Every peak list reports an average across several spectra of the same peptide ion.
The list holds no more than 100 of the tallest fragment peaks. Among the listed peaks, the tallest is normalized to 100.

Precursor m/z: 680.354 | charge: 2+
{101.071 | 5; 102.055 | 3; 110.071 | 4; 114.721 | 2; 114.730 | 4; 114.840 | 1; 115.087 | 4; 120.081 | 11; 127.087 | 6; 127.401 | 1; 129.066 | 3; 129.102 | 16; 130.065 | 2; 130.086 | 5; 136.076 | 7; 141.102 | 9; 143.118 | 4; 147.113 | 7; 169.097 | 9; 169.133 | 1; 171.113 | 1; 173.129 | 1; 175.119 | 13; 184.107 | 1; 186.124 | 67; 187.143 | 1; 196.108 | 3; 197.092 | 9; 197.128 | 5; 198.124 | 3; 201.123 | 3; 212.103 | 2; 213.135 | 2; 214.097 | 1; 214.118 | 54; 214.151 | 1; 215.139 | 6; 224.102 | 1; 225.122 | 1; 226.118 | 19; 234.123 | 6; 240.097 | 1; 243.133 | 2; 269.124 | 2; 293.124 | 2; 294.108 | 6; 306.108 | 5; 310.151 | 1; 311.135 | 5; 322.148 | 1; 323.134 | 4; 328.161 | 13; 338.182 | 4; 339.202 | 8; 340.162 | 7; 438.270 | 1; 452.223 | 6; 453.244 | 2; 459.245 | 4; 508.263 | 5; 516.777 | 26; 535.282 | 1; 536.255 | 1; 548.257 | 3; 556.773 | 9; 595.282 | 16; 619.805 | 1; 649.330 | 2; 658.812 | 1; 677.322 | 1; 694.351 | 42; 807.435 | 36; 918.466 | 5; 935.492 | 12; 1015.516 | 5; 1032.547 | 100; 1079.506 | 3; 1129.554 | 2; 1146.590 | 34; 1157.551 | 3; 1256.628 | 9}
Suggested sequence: NVNPQIVE[+14.0157]NYR, very strong, 99%
Theoretical neutral mass: 1358.6943 Da
Matched intensity: 76%
From protein: Peptidase T (pepT, P29745)
Residues: 89-99
Organism: Escherichia coli
Order not fixed by the main ion series: N1-V2
Fragment annotation: y1 (175.119) | y2 (338.182) | y3 (452.223) | y4 (595.282) | y5 (694.351) | y6 (807.435) | y7 (935.492) | y8 (1032.547) | y8++ (516.777) | y9 (1146.590) | b2 (214.118) | b3 (328.161) | y5-NH3 (677.322) | y7-NH3 (918.466) | y7-H2O++ (459.245) | y8-NH3 (1015.516) | y8-NH3++ (508.263) | y9-NH3 (1129.554) | b2-H2O (196.108) | b2-NH3 (197.092) | b3-H2O (310.151) | b3-NH3 (311.135) | b6-NH3 (649.330) | a2 (186.124) | NP-CO internal (184.107) | PQ-CO internal (198.124) | NP internal (212.103) | VE[+14.0157]-CO internal (215.139) | VE[+14.0157]-H2O internal (225.122) | PQ internal (226.118) | VE[+14.0157] internal (243.133) | PQI internal (339.202) | NPQ internal (340.162) | PQIV internal (438.270) | NPQI internal (453.244) | Q immonium (101.071) | Y immonium (136.076)

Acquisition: The material is from Escherichia coli. For these spectra the fragmentation method was HCD.